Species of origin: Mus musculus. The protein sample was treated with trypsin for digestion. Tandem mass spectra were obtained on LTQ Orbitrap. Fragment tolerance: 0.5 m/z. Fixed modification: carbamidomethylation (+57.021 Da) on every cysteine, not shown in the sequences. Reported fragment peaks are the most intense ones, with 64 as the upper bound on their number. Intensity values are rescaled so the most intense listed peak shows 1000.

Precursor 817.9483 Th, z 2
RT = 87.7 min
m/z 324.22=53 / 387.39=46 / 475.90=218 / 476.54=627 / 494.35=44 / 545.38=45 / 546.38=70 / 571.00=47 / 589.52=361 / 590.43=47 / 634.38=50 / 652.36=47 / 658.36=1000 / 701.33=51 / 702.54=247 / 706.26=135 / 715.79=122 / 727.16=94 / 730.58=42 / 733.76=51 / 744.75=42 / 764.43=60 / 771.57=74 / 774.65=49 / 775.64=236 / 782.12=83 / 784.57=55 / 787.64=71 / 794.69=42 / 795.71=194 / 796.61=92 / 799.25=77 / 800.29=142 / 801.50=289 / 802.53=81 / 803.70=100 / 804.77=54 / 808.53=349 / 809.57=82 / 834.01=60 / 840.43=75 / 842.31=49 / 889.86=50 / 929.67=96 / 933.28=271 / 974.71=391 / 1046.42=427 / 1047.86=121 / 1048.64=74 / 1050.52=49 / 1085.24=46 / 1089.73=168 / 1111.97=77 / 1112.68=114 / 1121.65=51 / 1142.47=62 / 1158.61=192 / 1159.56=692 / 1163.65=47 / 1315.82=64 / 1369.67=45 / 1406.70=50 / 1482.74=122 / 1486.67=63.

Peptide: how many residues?
14 residues.

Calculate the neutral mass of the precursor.
The expression (m/z − 1.00728) × 2 evaluates to 1633.882 Da.

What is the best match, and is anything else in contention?
FGDPECQVILPLLK(+6) (near certain, 99%)

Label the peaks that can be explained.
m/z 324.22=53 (?) / 387.39=46 (?) / 475.90=218 (?) / 476.54=627 (y4) / 494.35=44 (?) / 545.38=45 (y9^2) / 546.38=70 (b5) / 571.00=47 (?) / 589.52=361 (y5) / 590.43=47 (y5 iso1) / 634.38=50 (?) / 652.36=47 (?) / 658.36=1000 (y11^2) / 701.33=51 (?) / 702.54=247 (y6) / 706.26=135 (b6) / 715.79=122 (y12^2) / 727.16=94 (?) / 730.58=42 (?) / 733.76=51 (?) / 744.75=42 (?) / 764.43=60 (?) / 771.57=74 (?) / 774.65=49 (?) / 775.64=236 (?) / 782.12=83 (?) / 784.57=55 (y7-17) / 787.64=71 (?) / 794.69=42 (?) / 795.71=194 (?) / 796.61=92 (?) / 799.25=77 (?) / 800.29=142 (?) / 801.50=289 (y7) / 802.53=81 (y7 iso1) / 803.70=100 (?) / 804.77=54 (?) / 808.53=349 (prec-18^2) / 809.57=82 (?) / 834.01=60 (?) / 840.43=75 (?) / 842.31=49 (?) / 889.86=50 (?) / 929.67=96 (y8) / 933.28=271 (b8) / 974.71=391 (?) / 1046.42=427 (b9) / 1047.86=121 (?) / 1048.64=74 (?) / 1050.52=49 (?) / 1085.24=46 (?) / 1089.73=168 (y9) / 1111.97=77 (?) / 1112.68=114 (?) / 1121.65=51 (?) / 1142.47=62 (b10-17) / 1158.61=192 (?) / 1159.56=692 (b10) / 1163.65=47 (?) / 1315.82=64 (y11) / 1369.67=45 (b12) / 1406.70=50 (?) / 1482.74=122 (b13) / 1486.67=63 (?).

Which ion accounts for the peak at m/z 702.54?
The identity of the m/z 702.54 peak is y6: the last 6 residues (ILPLLK), charge 1+.

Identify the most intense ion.
The m/z 658.36 peak is y11^2, meaning the last 11 residues (PECQVILPLLK), charge 2+.